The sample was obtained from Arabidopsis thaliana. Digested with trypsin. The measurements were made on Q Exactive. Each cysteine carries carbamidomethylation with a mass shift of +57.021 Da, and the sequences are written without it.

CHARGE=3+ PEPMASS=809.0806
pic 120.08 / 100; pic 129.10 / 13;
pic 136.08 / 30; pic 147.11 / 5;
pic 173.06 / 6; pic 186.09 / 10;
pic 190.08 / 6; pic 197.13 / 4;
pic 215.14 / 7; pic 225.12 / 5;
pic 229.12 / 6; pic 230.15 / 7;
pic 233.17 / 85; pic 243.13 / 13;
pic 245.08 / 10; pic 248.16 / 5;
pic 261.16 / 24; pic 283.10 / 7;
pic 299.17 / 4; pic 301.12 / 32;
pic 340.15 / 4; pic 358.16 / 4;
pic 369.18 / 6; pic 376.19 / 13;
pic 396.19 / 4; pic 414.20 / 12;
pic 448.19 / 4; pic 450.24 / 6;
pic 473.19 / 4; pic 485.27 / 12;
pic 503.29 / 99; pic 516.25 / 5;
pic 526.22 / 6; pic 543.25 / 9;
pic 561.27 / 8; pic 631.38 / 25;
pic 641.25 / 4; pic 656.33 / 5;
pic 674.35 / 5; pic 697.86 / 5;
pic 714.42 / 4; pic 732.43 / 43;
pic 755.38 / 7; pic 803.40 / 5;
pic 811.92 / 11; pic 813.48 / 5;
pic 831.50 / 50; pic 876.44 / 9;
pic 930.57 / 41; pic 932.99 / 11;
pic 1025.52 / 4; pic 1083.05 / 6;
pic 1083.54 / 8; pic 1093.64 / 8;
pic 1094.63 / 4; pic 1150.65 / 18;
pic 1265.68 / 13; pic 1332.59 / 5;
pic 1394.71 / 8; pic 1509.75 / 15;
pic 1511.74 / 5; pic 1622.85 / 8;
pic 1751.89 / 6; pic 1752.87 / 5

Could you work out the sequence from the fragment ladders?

Precursor: m/z 809.0806; charge: 3+; neutral mass: 2424.220 Da.

y ladder, read from the C-terminal end, beginning with water plus a proton (19.018):
y1 147.11: +128.09 = K
y2 248.16: +101.05 = T
y? 503.29: +255.13 = unidentified residues
y? 631.38: +128.09 = K
y? 732.43: +101.05 = T
y? 831.50: +99.07 = V
y? 930.57: +99.07 = V
y? 1150.65: +220.08 = possibly G + Y (order not shown)
y? 1265.68: +115.03 = D
y? 1394.71: +129.03 = E
y? 1509.75: +115.04 = D
y? 1622.85: +113.10 = L/I
y? 1751.89: +129.04 = E
The last y ion falls 673.34 short of MH+, which corresponds to unidentified residues

b ladder, starting at 1.007 for a proton, read from the N-terminus:
b2 261.16: +260.15 = possibly F + L/I (order not shown)
b3 376.19: +115.03 = D
b5 561.27: +185.08 = possibly A + N, or G + Q (order not shown)
b6 674.35: +113.08 = L/I
b7 803.40: +129.05 = E
b? 1332.59: +529.19 = unidentified residues

From b 1332.59, y 1150.65 and the neutral mass: 57.01 = G
From b 1332.59, y 930.57 and the neutral mass: 163.07 = Y

That gives (260.15 Da)D(185.08 Da)LELDEDGYVVTK(255.13 Da)TK; these steps do not settle the rest. Mass does not tell L from I, so L stands for either.

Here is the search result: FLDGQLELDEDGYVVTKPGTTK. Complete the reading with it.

FL weighs 260.152, for the gap of 260.15.
GQ weighs 185.080, for the gap of 185.08.
PGT weighs 255.122, for the gap of 255.13.
Total: 2424.206 Da calculated, 2424.220 Da from the precursor.

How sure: very high
What each peak is:
* 120.08 = immonium F
* 503.29 = y5
* 233.17 = a2
* 831.50 = y8
* 732.43 = y7
* 930.57 = y9
* 301.12 = internal DGQ
* 136.08 = immonium Y
* 631.38 = y6
* 261.16 = b2
* 1150.65 = y11
* 1509.75 = y14
* 376.19 = b3
* 1265.68 = y12
* 243.13 = internal LE
* 129.10 = y1-H2O
* 485.27 = y5-H2O
* 414.20 = internal LDGQ
* 932.99 = y17++
* 811.92 = y15++
* 186.09 = internal GQ
* 245.08 = internal DE
* 876.44 = y16++
* 1083.54 = y20++ M+1
* 561.27 = b5
* 1622.85 = y15
* 1394.71 = y13
* 755.38 = y14++
* 230.15 = y2-H2O
* 215.14 = internal LE-CO
* 229.12 = internal LD
* 173.06 = internal DG
* 1751.89 = y16
* 1083.05 = y20++
* 813.48 = y8-H2O
* 674.35 = b6
* 147.11 = y1
* 225.12 = internal LE-H2O
* 697.86 = y13++
* 803.40 = b7
* 248.16 = y2
* 1332.59 = b12
* 714.42 = y7-H2O
* 1025.52 = y19++
* 358.16 = internal ELD
* 473.19 = internal LDED
* 340.15 = internal ELD-H2O
* 299.17 = internal GQL